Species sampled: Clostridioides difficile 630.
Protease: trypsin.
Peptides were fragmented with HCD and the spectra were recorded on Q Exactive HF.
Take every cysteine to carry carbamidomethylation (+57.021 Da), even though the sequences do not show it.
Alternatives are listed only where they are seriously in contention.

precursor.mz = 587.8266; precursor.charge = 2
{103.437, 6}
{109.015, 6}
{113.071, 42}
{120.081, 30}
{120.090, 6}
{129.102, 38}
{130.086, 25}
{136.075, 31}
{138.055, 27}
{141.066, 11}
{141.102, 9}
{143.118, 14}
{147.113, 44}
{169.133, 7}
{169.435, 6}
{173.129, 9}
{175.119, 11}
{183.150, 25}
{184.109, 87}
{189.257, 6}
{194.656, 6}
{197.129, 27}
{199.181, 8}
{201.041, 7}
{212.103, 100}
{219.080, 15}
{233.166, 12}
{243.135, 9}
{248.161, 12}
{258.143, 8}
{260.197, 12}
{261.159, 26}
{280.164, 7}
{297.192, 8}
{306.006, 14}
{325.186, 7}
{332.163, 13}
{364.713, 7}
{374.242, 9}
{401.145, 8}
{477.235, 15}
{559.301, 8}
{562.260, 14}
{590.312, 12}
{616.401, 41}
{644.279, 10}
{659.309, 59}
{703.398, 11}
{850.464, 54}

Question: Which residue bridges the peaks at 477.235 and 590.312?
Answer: Taking the difference yields 113.077, in agreement with leucine or isoleucine (L/I), residue mass 113.084.

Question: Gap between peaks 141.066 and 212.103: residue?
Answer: The gap comes to 71.037. The residue that fits is alanine (A), residue mass 71.037.

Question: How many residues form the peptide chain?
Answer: 10 residues in total.

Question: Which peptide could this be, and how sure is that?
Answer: [+26.0157]-NAIFIINDTK
P(correct): 85%

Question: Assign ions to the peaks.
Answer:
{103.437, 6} unassigned
{109.015, 6} unassigned
{113.071, 42} a1+
{120.081, 30} imm(F)
{120.090, 6} unassigned
{129.102, 38} y1-H2O+
{130.086, 25} y1-NH3+
{136.075, 31} unassigned
{138.055, 27} unassigned
{141.066, 11} b1+
{141.102, 9} unassigned
{143.118, 14} unassigned
{147.113, 44} y1+
{169.133, 7} unassigned
{169.435, 6} unassigned
{173.129, 9} unassigned
{175.119, 11} unassigned
{183.150, 25} unassigned
{184.109, 87} a2+
{189.257, 6} unassigned
{194.656, 6} unassigned
{197.129, 27} unassigned
{199.181, 8} unassigned
{201.041, 7} unassigned
{212.103, 100} b2+
{219.080, 15} unassigned
{233.166, 12} int(IF-CO)
{243.135, 9} unassigned
{248.161, 12} y2+
{258.143, 8} unassigned
{260.197, 12} unassigned
{261.159, 26} int(IF)
{280.164, 7} unassigned
{297.192, 8} a3+
{306.006, 14} unassigned
{325.186, 7} b3+
{332.163, 13} unassigned
{364.713, 7} unassigned
{374.242, 9} int(IFI)
{401.145, 8} unassigned
{477.235, 15} y4+
{559.301, 8} unassigned
{562.260, 14} unassigned
{590.312, 12} y5+
{616.401, 41} unassigned
{644.279, 10} unassigned
{659.309, 59} unassigned
{703.398, 11} y6+
{850.464, 54} y7+

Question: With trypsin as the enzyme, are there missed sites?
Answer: No, none.

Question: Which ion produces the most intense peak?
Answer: For m/z 212.103, the assignment is b2+: the first 2 residues (NA), charge 1+.